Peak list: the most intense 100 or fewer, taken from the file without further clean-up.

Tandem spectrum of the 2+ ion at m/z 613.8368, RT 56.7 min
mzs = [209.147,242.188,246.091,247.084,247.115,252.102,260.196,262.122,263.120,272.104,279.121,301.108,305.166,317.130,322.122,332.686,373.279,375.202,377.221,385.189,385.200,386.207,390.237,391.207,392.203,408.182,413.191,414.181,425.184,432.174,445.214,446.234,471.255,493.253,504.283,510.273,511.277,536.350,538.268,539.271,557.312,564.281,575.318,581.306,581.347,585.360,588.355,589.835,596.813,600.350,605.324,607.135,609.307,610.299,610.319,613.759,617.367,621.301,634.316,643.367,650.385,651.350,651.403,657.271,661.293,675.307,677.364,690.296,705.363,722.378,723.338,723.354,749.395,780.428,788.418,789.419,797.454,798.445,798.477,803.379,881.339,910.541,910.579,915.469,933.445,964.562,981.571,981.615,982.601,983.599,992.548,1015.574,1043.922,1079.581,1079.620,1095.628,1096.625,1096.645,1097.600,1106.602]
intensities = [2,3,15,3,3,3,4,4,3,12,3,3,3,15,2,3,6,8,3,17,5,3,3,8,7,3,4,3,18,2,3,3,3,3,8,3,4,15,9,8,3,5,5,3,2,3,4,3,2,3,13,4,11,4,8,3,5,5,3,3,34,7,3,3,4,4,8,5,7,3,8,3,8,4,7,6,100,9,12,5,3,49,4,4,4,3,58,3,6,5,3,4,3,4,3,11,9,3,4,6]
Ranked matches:
- MNALFNYLLK, 99%
Modifications: none
Cleavages seen: 8 of 9
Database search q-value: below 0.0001
Organism: Chryseobacterium nematophagum
Stretches of unproven order: L9-K10
What each peak is: 260.196 is y2, 373.279 is y3, 536.350 is y4, 650.385 is y5, 797.454 is y6, 910.541 is y7, 981.571 is y8, 1095.628 is y9, 246.091 is b2, 317.130 is b3, 242.188 is y2-H2O, 780.428 is y6-NH3, 964.562 is y8-NH3, 413.191 is b4-NH3, 605.324 is precursor-NH3²⁺, 375.202 is LFN internal, 390.237 is YLL internal, 425.184 is FNY internal, 504.283 is NYLL internal, 538.268 is LFNY internal, 1096.625 is y9 isotope

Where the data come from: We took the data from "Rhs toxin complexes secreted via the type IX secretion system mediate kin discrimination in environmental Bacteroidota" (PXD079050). Sample from Chryseobacterium nematophagum. Sample details: material: culture supernatant (secreted proteins); time: overnight culture; extract: TCA precipitation. The enzyme used for digestion was trypsin. Spectra from timsTOF HT.